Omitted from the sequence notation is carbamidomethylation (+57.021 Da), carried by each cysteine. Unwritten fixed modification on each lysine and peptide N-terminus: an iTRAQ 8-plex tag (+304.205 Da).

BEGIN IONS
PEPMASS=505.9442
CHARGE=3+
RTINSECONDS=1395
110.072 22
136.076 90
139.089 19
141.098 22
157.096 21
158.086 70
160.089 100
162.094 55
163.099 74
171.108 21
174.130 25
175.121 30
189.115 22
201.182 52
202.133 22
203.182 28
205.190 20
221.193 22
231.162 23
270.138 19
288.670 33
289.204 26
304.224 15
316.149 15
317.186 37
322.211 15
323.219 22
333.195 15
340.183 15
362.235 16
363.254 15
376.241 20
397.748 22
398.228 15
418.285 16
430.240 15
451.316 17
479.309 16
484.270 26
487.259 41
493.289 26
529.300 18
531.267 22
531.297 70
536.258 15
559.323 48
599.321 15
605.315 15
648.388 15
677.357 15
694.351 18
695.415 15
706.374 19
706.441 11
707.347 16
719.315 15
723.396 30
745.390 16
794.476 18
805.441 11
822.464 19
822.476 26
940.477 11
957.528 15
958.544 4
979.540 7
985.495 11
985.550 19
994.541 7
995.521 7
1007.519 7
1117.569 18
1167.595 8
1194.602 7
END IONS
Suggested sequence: RDFVYPTSAR
Conf.: 0.95
Mods: only the fixed ones; Theoretical neutral mass: 1514.8148 Da; Mass error: -2.7 ppm; Intensity explained: 28%
Identified fragments:
y1 175.121
y5 531.297
y6 694.351
y8 940.477
b1++ 231.162
b2++ 288.670
b3 723.396
b4 822.476
b5 985.550
b2-NH3 559.323
b3-NH3 706.374
b4-NH3 805.441
b5-H2O++ 484.270
a3 695.415
a4 794.476
immonium Y 136.076

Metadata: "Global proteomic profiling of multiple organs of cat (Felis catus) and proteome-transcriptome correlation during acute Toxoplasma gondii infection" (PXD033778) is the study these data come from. The sample originates from Felis catus. Recorded for this sample: time: 7 days post-infection. Proteolytic enzyme: trypsin. The peptides were measured on TripleTOF 5600.